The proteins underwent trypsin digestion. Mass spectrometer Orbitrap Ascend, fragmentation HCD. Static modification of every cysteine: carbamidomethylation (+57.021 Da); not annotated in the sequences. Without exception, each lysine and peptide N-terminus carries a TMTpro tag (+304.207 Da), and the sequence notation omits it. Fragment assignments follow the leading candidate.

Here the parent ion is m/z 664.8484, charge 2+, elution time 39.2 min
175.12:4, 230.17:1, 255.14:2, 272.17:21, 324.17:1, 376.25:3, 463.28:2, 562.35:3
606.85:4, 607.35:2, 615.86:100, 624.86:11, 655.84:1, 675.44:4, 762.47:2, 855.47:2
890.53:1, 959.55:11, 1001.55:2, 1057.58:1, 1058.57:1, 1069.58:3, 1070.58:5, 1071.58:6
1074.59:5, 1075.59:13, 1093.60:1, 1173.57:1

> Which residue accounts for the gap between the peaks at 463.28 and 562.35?
The distance between the peaks is 99.07, which fits the residue mass of valine (V), 99.07.

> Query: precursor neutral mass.
The neutral mass is 1327.682 Da, from (m/z − 1.00728) × 2.

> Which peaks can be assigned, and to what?
m/z 175.12: y1 +R
m/z 272.17: y2 +P
m/z 376.25: b1 +A
m/z 463.28: b2 +S
m/z 562.35: b3 +V
m/z 675.44: b4 +L
m/z 762.47: b5 +S
m/z 890.53: b6 +Q
m/z 255.14: y2-NH3
m/z 855.47: y8-H3PO4
m/z 959.55: b7-H3PO4
m/z 615.86: precursor-H3PO4++
m/z 655.84: precursor-H2O++

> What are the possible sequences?
ASVLSQS[Phospho]PR, almost certain, 99%

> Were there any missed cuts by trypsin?
No site was missed.

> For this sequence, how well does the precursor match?
Theory gives m/z 664.8484; the error is then +0.1 ppm.

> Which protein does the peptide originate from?
Uncharacterized protein C7orf57 (C7orf57, Q8NEG2), residues 244 to 252.

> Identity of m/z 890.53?
The peak at m/z 890.53 is assigned to b6, which represents the first 6 residues (ASVLSQ), charge 1+.